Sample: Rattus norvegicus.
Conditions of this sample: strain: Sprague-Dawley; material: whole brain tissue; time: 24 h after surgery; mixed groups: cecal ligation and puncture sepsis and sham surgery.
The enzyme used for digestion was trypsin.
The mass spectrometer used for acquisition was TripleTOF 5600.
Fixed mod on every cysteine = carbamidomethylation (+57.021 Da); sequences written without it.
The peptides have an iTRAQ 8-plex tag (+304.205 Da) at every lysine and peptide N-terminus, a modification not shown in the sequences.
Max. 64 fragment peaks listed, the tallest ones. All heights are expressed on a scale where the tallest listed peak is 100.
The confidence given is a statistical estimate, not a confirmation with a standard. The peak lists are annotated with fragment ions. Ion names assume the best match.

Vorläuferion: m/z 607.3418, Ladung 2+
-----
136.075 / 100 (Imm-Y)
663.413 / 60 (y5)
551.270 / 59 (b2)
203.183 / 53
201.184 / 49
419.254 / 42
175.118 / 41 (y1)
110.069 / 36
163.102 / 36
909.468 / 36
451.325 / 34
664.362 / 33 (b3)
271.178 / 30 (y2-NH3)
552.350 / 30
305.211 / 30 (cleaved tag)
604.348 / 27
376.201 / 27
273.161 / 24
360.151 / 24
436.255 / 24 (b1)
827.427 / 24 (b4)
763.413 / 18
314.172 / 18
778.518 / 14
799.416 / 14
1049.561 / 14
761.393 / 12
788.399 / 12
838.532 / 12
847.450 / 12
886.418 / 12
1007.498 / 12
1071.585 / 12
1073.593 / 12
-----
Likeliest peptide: MDLYVLR (0.95)
Elemental formula: C48[13C]7H92N13[15N]O14S
Theoretical neutral mass: 1212.6843 Da
Precursor error: -12.6 ppm
Explained intensity: 40%
Bond coverage: 5 of 6
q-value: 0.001
Order taken from the database: V5-L6